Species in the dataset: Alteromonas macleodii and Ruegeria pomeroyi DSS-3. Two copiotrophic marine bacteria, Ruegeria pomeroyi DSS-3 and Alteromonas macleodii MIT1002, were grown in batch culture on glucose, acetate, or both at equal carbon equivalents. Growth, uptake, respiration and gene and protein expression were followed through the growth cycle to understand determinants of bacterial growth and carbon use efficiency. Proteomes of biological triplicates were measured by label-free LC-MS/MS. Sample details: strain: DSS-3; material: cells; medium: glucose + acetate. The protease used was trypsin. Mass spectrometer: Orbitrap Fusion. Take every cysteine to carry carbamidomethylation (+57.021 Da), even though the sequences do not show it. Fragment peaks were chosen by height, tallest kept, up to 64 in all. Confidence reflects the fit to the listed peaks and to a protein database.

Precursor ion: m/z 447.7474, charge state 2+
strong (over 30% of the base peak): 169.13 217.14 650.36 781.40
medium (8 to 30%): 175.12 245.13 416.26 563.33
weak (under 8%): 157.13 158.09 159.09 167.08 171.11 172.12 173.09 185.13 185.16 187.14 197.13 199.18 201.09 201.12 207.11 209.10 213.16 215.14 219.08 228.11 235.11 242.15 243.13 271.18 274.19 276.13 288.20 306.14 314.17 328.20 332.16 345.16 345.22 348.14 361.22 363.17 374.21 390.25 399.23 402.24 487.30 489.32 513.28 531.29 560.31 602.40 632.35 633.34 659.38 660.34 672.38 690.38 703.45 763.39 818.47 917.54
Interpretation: IMSFAGLR [confident, 99%]
Precursor error: +1.0 ppm | Share of listed intensity explained: 64% | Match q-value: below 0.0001 | Source protein: Oligoendopeptidase F (pepF, Q5LTK1) | Protein's organism: Ruegeria pomeroyi | Measured neutral mass: 893.480 Da | Stretches of unproven order: none
Assignments: 158.09 [y1-NH3]; 171.11 [GL internal]; 175.12 [y1]; 207.11 [SF-CO internal]; 217.14 [a2]; 219.08 [MS internal]; 235.11 [SF internal]; 242.15 [AGL internal]; 245.13 [b2]; 271.18 [y2-NH3]; 276.13 [FAG internal]; 288.20 [y2]; 306.14 [SFA internal]; 328.20 [y3-NH3]; 332.16 [b3]; 345.22 [y3]; 363.17 [SFAG internal]; 399.23 [y4-NH3]; 416.26 [y4]; 563.33 [y5]; 632.35 [y6-H2O]; 633.34 [y6-NH3]; 650.36 [y6]; 763.39 [y7-H2O]; 781.40 [y7]
Further peaks fit a co-eluting peptide: IAELVDTLVSRK [z=3] - 185.13 [b2]; 314.17 [b3]; 390.25 [y3]; 489.32 [y4]; 602.40 [y5]; 703.45 [y6]; 818.47 [y7]; 917.54 [y8]